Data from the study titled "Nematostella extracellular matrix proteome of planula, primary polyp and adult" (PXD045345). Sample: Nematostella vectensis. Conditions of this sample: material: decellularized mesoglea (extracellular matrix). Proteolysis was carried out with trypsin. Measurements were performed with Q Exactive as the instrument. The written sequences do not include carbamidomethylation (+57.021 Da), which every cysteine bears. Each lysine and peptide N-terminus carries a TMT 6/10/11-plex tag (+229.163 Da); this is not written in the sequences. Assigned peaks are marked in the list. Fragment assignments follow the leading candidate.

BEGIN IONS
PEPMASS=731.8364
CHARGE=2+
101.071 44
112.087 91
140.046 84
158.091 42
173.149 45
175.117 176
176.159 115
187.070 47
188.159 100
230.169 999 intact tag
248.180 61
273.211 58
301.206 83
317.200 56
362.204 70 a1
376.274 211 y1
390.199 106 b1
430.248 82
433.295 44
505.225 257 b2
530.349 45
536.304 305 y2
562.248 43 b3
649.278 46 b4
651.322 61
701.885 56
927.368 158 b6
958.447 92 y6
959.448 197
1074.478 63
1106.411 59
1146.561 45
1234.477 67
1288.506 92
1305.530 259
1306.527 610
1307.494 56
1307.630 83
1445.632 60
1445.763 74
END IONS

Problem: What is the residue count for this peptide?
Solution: It has 8 residues.

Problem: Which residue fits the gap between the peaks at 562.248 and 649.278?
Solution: The gap amounts to 87.030; the matching residue is serine (S) at residue mass 87.032.

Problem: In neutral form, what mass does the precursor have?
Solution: Computed: 1461.658 Da. Method: (m/z − 1.00728) × 2.

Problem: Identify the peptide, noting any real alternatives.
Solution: CDGSYDCK (very high, 99%)

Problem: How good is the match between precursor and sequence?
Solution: The calculated m/z equals 731.8390; accordingly, the error equals -3.5 ppm.

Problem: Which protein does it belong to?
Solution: Sortilin-related receptor (NEMVEDRAFT_v1g240569, A7RTH9), residues 1439 to 1446; it is shared, with other genes numbering 1.

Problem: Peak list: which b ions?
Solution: b1, b2, b3, b4 and b6.